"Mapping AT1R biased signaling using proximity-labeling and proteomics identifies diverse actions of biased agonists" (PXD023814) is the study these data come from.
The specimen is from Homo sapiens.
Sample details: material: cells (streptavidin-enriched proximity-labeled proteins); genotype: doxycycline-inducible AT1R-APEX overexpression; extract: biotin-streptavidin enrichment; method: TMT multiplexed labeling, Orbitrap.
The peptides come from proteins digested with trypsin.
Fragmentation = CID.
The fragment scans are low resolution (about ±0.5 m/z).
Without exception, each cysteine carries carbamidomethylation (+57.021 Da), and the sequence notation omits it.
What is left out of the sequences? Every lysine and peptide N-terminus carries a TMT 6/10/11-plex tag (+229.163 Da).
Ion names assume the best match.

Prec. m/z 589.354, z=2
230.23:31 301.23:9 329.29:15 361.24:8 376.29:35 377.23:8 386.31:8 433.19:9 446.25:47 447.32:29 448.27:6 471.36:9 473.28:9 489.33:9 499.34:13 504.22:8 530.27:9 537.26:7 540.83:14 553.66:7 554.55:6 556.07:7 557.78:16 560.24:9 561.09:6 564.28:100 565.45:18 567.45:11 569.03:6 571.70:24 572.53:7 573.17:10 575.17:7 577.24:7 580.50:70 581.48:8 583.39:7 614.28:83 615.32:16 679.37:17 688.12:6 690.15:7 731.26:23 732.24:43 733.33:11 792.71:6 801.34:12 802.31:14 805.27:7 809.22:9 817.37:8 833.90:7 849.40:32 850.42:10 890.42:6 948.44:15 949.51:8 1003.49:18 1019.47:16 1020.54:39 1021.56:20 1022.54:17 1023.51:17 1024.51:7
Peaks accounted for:
376.29 → y1 +K
564.28 → y3 +GM
679.37 → y4 +D
849.40 → y6 +GI
329.29 → b1 +V
386.31 → b2 +G
499.34 → b3 +I
614.28 → b4 +D
802.31 → b6 +GM
489.33 → y2-18
301.23 → a1
471.36 → a3
580.50 → precursor-18^2+
377.23 → y1 isotope
565.45 → y3 isotope
615.32 → b4 isotope
850.42 → y6 isotope
Proposed peptides: {"VGIDGMK": "95%"}
Molecular formula: C46[13C]8H94N10[15N]2O14S
Calculated monoisotopic mass: 1176.6942 Da
Cleavages seen: 5 of 6
From protein: FYVE, RhoGEF and PH domain-containing protein 4 (FGD4, Q96M96)
Protein positions: 471-477
Taxon: Homo sapiens
Precursor neutral mass: 1176.693 Da
Order not shown by the fragments: G5-M6